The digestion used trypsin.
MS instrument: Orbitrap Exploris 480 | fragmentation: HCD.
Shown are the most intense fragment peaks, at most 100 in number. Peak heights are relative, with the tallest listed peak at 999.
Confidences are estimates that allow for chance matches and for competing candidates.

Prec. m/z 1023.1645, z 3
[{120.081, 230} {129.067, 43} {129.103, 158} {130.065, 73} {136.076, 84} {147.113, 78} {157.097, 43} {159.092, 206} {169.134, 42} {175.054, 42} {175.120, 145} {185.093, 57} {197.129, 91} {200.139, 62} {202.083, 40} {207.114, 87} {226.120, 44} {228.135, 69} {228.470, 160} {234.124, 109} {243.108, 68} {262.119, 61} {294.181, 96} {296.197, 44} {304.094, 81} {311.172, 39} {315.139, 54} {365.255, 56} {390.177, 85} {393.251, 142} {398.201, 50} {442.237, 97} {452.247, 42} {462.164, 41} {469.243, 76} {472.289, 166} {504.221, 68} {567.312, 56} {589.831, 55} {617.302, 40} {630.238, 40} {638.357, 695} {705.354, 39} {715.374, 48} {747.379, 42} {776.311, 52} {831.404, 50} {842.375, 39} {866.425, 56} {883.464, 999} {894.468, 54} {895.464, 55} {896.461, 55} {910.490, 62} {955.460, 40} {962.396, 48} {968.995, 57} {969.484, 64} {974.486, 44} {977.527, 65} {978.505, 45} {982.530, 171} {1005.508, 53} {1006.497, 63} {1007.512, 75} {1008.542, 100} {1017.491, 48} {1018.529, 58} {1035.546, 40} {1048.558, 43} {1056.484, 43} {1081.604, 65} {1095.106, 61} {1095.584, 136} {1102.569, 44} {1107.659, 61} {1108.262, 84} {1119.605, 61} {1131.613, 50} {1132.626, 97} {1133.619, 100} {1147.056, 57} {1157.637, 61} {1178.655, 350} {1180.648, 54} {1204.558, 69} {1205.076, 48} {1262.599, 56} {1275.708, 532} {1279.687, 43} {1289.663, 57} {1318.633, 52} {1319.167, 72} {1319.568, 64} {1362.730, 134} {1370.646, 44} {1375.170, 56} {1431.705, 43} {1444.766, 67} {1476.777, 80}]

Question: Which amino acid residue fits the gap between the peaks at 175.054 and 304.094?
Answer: Taking the difference yields 129.040, in agreement with glutamate (E), residue mass 129.043.

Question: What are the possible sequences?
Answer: ACEASWQWGALTTWNSPPVVPANEPSLR (0.99)

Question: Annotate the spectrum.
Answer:
- 129.067: internal-GA
- 157.097: internal-SP-CO
- 159.092: Imm-W
- 169.134: internal-PV-CO
- 175.054: b2
- 175.120: y1
- 185.093: internal-SP
- 197.129: internal-PV
- 202.083: internal-NS
- 228.135: y4-NH3(2+)
- 294.181: internal-PPV
- 296.197: internal-PVV
- 304.094: b3
- 393.251: internal-PPVV
- 442.237: y8(2+)
- 462.164: b5
- 472.289: y4
- 589.831: y11(2+)
- 630.238: b6-H2O
- 638.357: y12(2+)
- 715.374: y6
- 776.311: b7
- 883.464: y8
- 982.530: y9
- 1017.491: prec-NH3(3+)
- 1081.604: y10
- 1178.655: y11
- 1275.708: y12
- 1362.730: y13
- 1476.777: y14

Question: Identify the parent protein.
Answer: Zinc finger protein 629 (ZNF629, Q9UEG4), residues 109 to 136.

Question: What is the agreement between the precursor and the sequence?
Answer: Compared with the calculated m/z (1023.1625), the error amounts to +1.9 ppm.